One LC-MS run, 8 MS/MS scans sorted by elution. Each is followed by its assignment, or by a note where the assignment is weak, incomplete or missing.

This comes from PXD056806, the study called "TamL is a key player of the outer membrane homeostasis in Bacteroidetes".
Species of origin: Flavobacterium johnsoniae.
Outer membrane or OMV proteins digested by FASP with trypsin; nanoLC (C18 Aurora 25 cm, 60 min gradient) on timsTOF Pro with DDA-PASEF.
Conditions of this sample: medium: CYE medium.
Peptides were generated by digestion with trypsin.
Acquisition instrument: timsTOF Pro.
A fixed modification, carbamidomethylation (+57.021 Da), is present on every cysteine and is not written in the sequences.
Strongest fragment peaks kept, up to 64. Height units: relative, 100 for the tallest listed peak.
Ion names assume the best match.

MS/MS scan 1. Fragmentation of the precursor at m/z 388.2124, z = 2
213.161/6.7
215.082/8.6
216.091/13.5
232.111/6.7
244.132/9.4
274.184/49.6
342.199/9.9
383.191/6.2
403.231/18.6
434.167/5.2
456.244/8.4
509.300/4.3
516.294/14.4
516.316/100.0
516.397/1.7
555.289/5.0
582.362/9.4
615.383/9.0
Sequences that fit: none found

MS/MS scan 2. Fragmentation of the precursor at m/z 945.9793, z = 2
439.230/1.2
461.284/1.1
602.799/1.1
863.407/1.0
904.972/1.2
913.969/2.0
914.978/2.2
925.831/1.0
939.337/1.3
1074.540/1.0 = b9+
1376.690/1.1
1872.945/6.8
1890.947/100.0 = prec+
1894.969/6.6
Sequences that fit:
1. ELM(+15.99)KDQLVTNQDEALK: tentative, 60%
2. anything else: tentative, 40%

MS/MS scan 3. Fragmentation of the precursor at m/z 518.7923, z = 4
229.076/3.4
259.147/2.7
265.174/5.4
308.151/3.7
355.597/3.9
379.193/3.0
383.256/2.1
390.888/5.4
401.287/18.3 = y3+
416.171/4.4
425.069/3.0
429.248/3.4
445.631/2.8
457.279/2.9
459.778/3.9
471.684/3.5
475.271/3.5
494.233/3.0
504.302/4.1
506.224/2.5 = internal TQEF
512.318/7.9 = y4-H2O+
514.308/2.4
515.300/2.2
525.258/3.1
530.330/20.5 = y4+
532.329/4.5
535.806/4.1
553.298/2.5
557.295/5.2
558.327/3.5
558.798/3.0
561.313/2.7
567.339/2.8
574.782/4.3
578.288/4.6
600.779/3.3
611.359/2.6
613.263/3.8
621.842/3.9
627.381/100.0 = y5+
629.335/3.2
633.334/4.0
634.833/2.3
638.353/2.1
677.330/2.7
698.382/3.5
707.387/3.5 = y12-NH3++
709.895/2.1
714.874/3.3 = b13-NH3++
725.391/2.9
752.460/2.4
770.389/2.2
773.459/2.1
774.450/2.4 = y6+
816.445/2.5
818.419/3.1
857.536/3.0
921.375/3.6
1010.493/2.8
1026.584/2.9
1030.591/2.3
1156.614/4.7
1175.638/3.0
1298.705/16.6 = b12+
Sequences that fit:
1. AAEIKEKLGTQEFPEILR: tentative, 60%
2. anything else: tentative, 40%

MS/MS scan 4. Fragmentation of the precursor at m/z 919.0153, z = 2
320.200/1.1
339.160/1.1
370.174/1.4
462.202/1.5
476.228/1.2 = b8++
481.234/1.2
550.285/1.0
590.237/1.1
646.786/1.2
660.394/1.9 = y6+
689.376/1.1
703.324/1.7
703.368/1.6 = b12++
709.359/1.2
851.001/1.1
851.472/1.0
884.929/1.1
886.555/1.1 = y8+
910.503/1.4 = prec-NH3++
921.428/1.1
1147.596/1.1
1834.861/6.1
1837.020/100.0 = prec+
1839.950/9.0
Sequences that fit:
1. HNQLTNKDILDILATK: tentative, 60%
2. anything else: tentative, 40%

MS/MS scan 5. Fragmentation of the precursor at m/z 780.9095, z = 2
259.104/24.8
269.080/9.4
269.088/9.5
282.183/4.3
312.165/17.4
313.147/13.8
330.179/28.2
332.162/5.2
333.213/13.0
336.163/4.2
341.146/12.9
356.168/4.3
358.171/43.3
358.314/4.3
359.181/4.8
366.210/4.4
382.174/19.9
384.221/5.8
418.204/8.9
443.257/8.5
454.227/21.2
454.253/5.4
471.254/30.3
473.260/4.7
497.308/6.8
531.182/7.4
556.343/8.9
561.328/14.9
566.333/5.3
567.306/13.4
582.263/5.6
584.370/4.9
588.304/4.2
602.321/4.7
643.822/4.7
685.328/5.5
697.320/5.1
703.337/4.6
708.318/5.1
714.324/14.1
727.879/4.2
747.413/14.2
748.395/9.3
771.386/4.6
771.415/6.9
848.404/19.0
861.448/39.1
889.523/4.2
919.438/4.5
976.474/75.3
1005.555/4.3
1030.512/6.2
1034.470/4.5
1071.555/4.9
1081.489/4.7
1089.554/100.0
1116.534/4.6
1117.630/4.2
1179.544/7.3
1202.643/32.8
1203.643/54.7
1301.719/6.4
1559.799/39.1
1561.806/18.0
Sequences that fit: unknown
A peptide near this m/z would explain some peaks: SNGVILDNWDLSVK, 2+, precursor 780.41. Ions: 259.104 is b3+; 333.213 is y3+; 358.171 is b4+; 471.254 is b5+; 561.328 is y5+; 861.448 is y7+; 976.474 is y8+; 1089.554 is y9+; 1202.643 is y10+

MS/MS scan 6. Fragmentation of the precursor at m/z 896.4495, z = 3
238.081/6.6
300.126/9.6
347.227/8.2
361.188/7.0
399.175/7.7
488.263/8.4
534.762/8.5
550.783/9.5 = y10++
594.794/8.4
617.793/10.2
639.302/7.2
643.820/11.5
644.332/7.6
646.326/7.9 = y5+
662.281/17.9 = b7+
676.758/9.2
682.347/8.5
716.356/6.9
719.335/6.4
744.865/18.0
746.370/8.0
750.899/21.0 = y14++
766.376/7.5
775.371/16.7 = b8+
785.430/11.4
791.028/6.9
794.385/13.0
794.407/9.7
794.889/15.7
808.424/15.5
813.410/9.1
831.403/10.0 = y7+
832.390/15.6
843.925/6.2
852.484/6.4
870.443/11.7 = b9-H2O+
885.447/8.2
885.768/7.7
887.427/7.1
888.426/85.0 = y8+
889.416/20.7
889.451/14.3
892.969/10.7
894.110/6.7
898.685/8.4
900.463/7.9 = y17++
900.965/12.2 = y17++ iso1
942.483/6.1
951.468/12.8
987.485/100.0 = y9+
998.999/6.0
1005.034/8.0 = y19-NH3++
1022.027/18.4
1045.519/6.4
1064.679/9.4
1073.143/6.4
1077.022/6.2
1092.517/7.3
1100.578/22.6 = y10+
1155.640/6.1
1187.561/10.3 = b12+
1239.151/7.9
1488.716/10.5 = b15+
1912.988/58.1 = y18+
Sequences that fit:
1. AVMSASDILGQNPFGVIVGNAQLDDR: fairly confident, 90%

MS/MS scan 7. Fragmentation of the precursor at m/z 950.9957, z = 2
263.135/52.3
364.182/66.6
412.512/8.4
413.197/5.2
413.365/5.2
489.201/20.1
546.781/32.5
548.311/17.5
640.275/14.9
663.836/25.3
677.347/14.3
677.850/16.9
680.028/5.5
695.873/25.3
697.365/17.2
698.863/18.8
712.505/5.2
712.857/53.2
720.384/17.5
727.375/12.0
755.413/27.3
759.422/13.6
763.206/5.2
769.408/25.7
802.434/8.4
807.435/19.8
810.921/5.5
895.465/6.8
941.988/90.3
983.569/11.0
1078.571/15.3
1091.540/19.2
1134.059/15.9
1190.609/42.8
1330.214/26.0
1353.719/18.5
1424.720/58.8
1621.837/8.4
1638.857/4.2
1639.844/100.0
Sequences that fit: unidentified

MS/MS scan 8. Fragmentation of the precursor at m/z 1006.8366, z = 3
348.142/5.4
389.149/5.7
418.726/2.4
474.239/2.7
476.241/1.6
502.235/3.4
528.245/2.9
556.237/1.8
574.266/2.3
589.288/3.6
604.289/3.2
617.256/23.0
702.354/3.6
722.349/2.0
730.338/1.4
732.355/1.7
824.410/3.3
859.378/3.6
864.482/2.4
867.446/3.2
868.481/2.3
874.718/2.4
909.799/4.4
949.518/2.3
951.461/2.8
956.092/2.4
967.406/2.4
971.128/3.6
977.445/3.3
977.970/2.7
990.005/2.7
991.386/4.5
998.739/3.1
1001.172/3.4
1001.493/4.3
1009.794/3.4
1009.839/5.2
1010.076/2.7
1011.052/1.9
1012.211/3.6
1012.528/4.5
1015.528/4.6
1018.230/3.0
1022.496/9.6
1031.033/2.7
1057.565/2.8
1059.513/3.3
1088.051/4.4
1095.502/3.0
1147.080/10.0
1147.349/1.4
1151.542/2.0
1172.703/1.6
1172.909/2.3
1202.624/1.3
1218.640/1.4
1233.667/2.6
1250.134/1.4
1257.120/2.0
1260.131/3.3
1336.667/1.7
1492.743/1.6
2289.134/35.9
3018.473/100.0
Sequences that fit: none found